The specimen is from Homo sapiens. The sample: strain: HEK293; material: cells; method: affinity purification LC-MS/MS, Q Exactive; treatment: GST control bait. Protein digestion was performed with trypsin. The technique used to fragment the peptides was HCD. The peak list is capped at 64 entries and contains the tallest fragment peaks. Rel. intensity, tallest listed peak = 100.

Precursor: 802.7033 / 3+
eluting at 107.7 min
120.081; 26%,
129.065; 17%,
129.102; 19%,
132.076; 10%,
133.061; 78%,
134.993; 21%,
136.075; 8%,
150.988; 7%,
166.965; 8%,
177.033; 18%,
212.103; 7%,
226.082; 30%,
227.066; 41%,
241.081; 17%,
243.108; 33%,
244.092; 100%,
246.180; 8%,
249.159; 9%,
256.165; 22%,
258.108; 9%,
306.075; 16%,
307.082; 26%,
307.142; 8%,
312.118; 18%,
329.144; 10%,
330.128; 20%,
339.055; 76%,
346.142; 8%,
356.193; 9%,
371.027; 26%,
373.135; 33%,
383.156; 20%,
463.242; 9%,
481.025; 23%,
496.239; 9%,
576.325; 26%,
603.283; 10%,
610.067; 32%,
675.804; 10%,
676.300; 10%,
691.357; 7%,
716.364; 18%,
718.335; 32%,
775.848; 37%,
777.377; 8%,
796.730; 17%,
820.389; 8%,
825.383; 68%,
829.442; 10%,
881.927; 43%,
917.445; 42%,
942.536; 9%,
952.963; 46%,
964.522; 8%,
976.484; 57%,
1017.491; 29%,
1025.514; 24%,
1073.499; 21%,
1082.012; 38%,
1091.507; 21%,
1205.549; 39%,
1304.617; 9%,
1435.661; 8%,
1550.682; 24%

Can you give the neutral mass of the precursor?
Computed: 2405.088 Da. Method: (m/z − 1.00728) × 3.

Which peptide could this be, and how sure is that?
DQQ(+0.98)EAALVDMVNDGVEDLRC(+57.02)K - 0.98

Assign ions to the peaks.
{"129.102": "y1-H2O", "226.082": "b2-H2O", "227.066": "b2-NH3", "244.092": "b2", "256.165": "int AAL", "258.108": "int QQ(+0.98)", "307.142": "y2", "312.118": "int Q(+0.98)EA-H2O", "329.144": "int VND", "330.128": "int Q(+0.98)EA", "346.142": "int VDM", "373.135": "b3", "463.242": "y3", "576.325": "y4", "603.283": "y10²⁺", "691.357": "y5", "718.335": "y12²⁺", "775.848": "y13²⁺", "820.389": "y6", "825.383": "y14²⁺", "881.927": "y15²⁺", "917.445": "y16²⁺", "952.963": "y17²⁺", "976.484": "y8", "1017.491": "y18²⁺", "1073.499": "y9-H2O", "1082.012": "y19²⁺", "1091.507": "y9", "1205.549": "y10", "1304.617": "y11", "1435.661": "y12", "1550.682": "y13"}

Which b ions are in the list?
b2 and b3.

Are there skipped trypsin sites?
The sequence shows 1: after R19.